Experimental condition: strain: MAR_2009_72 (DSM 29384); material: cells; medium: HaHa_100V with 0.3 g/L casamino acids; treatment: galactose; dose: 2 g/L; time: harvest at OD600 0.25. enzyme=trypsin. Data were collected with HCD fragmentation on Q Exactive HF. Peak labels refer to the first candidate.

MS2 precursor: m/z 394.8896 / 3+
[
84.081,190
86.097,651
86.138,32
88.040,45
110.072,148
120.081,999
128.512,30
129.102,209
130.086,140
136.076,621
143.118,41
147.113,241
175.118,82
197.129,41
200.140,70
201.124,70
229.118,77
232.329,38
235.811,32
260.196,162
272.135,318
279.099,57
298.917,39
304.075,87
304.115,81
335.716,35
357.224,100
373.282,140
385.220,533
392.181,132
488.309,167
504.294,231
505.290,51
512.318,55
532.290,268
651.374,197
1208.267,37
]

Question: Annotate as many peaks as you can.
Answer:
147.11	y1 +K
260.20	y2 +L
373.28	y3 +L
488.31	y4 +D
651.37	y5 +Y
272.14	b2 +RD
385.22	b3 +L
532.29	b4 +F
129.10	y1-H2O
130.09	y1-NH3
357.22	a3
504.29	a4
201.12	internal DL-CO
229.12	internal DL
279.10	internal YD
392.18	internal YDL
84.08	imm(K-NH3)
86.10	imm(L/I)
88.04	imm(D)
120.08	imm(F)
136.08	imm(Y)

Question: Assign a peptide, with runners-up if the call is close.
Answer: RDLFYDLLK - 0.99

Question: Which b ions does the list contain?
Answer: b2, b3 and b4.

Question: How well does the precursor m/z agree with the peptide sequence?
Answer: The computed m/z is 394.8888; the error is therefore +2.1 ppm.

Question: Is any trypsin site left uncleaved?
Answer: After R1; 1 in total.